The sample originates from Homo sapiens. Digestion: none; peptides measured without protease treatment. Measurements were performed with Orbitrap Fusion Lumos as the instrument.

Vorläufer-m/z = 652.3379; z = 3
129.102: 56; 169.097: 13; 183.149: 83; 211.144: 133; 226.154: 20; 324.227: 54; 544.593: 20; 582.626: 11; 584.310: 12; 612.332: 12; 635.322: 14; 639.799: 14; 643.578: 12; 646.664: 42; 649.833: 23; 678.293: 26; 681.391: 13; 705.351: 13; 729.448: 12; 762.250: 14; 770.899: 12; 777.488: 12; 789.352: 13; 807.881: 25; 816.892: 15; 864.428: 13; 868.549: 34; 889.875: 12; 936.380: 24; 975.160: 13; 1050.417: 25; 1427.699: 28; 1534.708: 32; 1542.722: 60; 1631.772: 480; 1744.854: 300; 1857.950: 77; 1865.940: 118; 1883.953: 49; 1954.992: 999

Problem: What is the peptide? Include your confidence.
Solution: PLLPKEVKNEESEKEDA
Reliability: 99%

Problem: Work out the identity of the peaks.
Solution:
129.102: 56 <none>; 169.097: 13 <none>; 183.149: 83 <a2>; 211.144: 133 <b2>; 226.154: 20 <internal PK>; 324.227: 54 <b3>; 544.593: 20 <y14^3+>; 582.626: 11 <none>; 584.310: 12 <none>; 612.332: 12 <none>; 635.322: 14 <none>; 639.799: 14 <none>; 643.578: 12 <none>; 646.664: 42 <prec-NH3^3+>; 649.833: 23 <none>; 678.293: 26 <y6>; 681.391: 13 <none>; 705.351: 13 <none>; 729.448: 12 <none>; 762.250: 14 <none>; 770.899: 12 <none>; 777.488: 12 <b7>; 789.352: 13 <none>; 807.881: 25 <y14-NH3^2+>; 816.892: 15 <none>; 864.428: 13 <y15-NH3^2+>; 868.549: 34 <none>; 889.875: 12 <none>; 936.380: 24 <y8>; 975.160: 13 <none>; 1050.417: 25 <y9>; 1427.699: 28 <none>; 1534.708: 32 <y13>; 1542.722: 60 <none>; 1631.772: 480 <y14>; 1744.854: 300 <y15>; 1857.950: 77 <y16>; 1865.940: 118 <b16>; 1883.953: 49 <none>; 1954.992: 999 <prec>